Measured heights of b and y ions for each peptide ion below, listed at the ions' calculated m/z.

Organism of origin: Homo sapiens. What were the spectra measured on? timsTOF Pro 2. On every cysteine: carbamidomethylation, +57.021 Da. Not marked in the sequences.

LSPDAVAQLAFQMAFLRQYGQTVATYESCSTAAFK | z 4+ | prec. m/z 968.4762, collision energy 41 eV
294.181 60 y2
365.218 50 y3
484.240 61 b5
582.255 78 y10++
583.309 79 b6
624.335 44 y6
632.779 100 y11++
654.346 33 b7
782.404 54 b8
784.366 58 y7
871.398 54 y8
895.488 26 b9
966.525 33 b10
994.525 60 b18++
1000.440 76 y9
1113.594 68 b11
1141.050 50 y20++
1163.504 16 y10
1168.596 79 b21++
1219.120 66 b22++
1250.102 30 y22++
1264.551 50 y11
1268.655 60 b23++
1315.623 67 y23++
1335.589 28 y12

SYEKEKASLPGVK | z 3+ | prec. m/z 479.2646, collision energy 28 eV
246.181 37 y2
251.103 44 b2
303.203 57 y3
380.145 21 b3
383.193 54 b6++
400.255 96 y4
418.711 54 b7++
462.227 35 b8++
464.777 40 y9++
508.240 29 b4
513.340 46 y5
518.769 27 b9++
528.824 49 y10++
567.295 31 b10++
593.346 77 y11++
595.806 37 b11++
600.372 27 y6
637.283 30 b5
645.340 100 b12++
671.409 64 y7
674.877 57 y12++
765.378 39 b6
799.504 24 y8
836.415 27 b7
923.447 24 b8
928.546 9 y9
1036.531 17 b9
1190.605 16 b11

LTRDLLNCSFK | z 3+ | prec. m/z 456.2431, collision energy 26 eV
271.126 70 y4++
294.181 45 y2
371.240 27 b3
381.213 45 y3
486.267 50 b4
541.244 67 y4
576.795 34 y9++
599.351 56 b5
627.319 100 y10++
655.287 74 y5
712.435 39 b6
768.371 20 y6
826.478 33 b7
986.509 30 b8

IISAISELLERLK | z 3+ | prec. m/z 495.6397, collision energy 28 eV
314.207 18 b3
385.245 47 b4
416.298 25 y3
494.295 45 y8++
545.341 45 y4
550.837 47 y9++
586.356 29 y10++
629.872 100 y11++
658.425 23 y5
686.414 77 y12++
771.509 35 y6
827.487 31 b8
900.551 16 y7
987.583 19 y8
1100.667 22 y9
1258.737 21 y11

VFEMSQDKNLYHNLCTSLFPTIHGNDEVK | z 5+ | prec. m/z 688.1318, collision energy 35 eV
246.181 43 y2
375.224 65 y3
490.251 37 y4
555.283 71 y10++
628.817 6 y11++
661.315 84 y6
798.374 89 y7
859.414 27 y15++
911.458 20 y8
915.956 100 y16++
940.427 69 b15++
965.440 7 b8
972.978 70 y17++
1012.506 28 y9
1034.467 49 b17++
1109.559 81 y10
1256.627 32 y11

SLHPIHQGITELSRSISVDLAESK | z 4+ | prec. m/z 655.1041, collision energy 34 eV
234.145 74 y2
338.182 100 b3
363.187 35 y3
407.222 61 b7++
434.225 43 y4
435.235 31 b4
435.733 66 b8++
492.275 61 b9++
542.799 50 b10++
547.309 57 y5
548.319 36 b5
602.830 48 y11++
646.346 24 y12++
662.336 79 y6
663.862 42 b12++
685.378 13 b6
702.888 39 y13++
761.404 57 y7
767.410 40 y14++
813.437 47 b7
817.933 49 y15++
848.436 38 y8
870.458 30 b8
874.475 48 y16++
902.986 64 y17++
961.520 21 y9
967.015 39 y18++
978.537 33 b18++
983.542 37 b9
1035.545 18 y19++
1036.050 39 b19++
1048.552 36 y10
1084.590 34 b10
1092.087 4 y20++
1092.592 22 b20++
1128.111 44 b21++
1213.632 27 b11

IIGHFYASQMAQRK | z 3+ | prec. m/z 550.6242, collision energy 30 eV
227.175 100 b2
317.179 30 y5++
366.197 24 b6++
381.208 25 y6++
421.256 33 b4
424.724 52 y7++
431.272 23 y3
460.243 20 y8++
502.310 54 y4
541.774 46 y9++
568.324 48 b5
615.308 34 y10++
633.350 87 y5
683.838 39 y11++
712.349 49 y12++
731.388 11 b6
761.409 40 y6
768.891 58 y13++
802.425 56 b7
848.441 46 y7
889.457 26 b8
919.478 10 y8
1017.515 19 b9
1082.541 28 y9
1148.556 33 b10
1229.609 6 y10

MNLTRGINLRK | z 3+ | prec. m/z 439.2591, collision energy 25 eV
322.216 20 y5++
416.298 35 y3
428.777 44 y7++
479.301 45 y8++
530.341 31 y4
535.843 100 y9++
592.865 92 y10++
643.425 37 y5
700.446 40 y6

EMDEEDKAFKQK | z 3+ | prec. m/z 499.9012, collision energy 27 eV
311.190 43 y5++
376.117 20 b3
403.266 19 y3
432.751 37 y7++
497.272 19 y8++
550.335 25 y4
561.793 32 y9++
619.307 100 y10++
621.372 47 y5
684.827 24 y11++
749.467 15 y6
864.494 17 y7
993.536 19 y8
1223.525 12 b10

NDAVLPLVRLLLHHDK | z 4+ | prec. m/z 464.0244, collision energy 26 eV
262.140 57 y2
399.199 75 y3
565.843 42 y9++
622.385 100 y10++
670.912 65 y11++
727.454 63 y12++

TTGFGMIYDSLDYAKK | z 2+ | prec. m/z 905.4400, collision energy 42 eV
275.208 85 y2
407.193 58 b4
464.214 100 b5
509.308 16 y4
595.254 71 b6
624.335 37 y5
708.339 41 b7
737.419 39 y6
824.451 68 y7
871.402 67 b8
939.478 80 y8
986.429 82 b9
1102.542 82 y9
1215.626 81 y10
1301.572 57 b12
1346.666 63 y11
1403.688 49 y12
1535.672 40 b14
1607.777 64 y14